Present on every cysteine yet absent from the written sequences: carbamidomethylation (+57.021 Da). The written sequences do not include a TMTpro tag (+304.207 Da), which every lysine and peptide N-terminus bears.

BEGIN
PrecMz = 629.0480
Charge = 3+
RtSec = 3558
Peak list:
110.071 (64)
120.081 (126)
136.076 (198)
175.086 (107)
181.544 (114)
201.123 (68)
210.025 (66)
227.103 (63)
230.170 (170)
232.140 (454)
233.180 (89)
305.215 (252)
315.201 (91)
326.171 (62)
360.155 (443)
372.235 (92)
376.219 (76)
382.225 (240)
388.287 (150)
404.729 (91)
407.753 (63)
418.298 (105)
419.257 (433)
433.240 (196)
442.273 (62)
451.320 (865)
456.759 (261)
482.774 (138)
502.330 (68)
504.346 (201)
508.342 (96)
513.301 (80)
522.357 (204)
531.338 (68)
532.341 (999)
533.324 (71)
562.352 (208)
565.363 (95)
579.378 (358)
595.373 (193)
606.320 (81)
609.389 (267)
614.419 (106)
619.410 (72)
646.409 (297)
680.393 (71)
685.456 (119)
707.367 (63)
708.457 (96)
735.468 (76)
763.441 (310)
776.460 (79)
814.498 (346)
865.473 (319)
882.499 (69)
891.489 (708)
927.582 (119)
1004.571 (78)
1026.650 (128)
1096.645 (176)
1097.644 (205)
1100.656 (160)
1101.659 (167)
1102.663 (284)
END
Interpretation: LDLPALYSVSAK 0.99
Error: +0.2 ppm
Matched intensity: 25%
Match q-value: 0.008
Taxon: Mus musculus
Measured neutral mass: 1884.122 Da
Residues whose order the peaks leave open: P4-A5, Y7-S8
Ions assigned: 136.076: imm(Y), 305.215: cleaved tag, 326.171: int DLP, 418.298: b1, 451.320: y1, 504.346: y2-H2O, 522.357: y2, 533.324: b2, 609.389: y3, 646.409: b3, 708.457: y4, 814.498: b5, 927.582: b6

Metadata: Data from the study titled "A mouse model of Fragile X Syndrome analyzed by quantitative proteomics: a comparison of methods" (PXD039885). organism=Mus musculus. The sample was digested using trypsin. Mass spectrometer Orbitrap Eclipse, fragmentation HCD.